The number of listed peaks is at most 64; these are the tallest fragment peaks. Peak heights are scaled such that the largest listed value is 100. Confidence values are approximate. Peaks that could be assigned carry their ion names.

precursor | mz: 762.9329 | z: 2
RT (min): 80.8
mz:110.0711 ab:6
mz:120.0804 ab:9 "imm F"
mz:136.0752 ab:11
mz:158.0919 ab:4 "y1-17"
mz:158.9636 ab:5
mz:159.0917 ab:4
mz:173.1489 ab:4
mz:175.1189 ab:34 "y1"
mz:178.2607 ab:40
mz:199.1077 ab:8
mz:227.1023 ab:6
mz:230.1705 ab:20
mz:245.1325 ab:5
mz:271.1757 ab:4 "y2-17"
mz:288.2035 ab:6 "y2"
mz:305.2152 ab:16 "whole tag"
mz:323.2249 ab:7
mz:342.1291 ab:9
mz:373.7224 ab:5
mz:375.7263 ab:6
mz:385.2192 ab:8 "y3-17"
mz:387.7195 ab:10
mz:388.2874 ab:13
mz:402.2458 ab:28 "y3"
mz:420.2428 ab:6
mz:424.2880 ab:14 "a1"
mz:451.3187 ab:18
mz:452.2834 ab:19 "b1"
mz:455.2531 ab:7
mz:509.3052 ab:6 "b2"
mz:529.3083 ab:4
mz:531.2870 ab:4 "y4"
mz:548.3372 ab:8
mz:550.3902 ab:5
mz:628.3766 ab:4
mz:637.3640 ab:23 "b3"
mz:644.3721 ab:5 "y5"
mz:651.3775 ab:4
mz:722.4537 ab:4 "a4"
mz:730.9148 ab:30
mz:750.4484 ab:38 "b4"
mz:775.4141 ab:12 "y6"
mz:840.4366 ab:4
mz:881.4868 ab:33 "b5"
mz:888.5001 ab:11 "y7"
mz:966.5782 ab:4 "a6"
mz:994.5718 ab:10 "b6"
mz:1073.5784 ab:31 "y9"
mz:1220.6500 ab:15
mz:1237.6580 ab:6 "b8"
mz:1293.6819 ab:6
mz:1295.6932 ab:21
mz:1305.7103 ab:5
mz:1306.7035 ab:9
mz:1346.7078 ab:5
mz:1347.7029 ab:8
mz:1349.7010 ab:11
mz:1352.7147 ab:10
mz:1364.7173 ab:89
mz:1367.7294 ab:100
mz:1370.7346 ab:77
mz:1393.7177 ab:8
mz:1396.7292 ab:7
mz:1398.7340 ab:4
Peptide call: (tmtpro)-FGQIMIENLR (99%)
Chemical formula: C62[13C]7H114N16[15N]2O18S
Monoisotopic mass: 1523.8455 Da
Error: +3.8 ppm
Explained intensity: 35%
Bond coverage: 9 of 9
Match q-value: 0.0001
From protein: Leucine carboxyl methyltransferase 1 (Lcmt1, A2RTH5)
Protein positions: 235-244
Neutral mass: 1523.851 Da
Order not fixed by the main ion series: none

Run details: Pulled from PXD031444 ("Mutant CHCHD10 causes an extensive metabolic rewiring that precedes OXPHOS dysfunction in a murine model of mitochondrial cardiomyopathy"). Material from Mus musculus was analysed. The sample: material: heart. Protease: trypsin. Instrument = Orbitrap Fusion Lumos; fragmentation = HCD.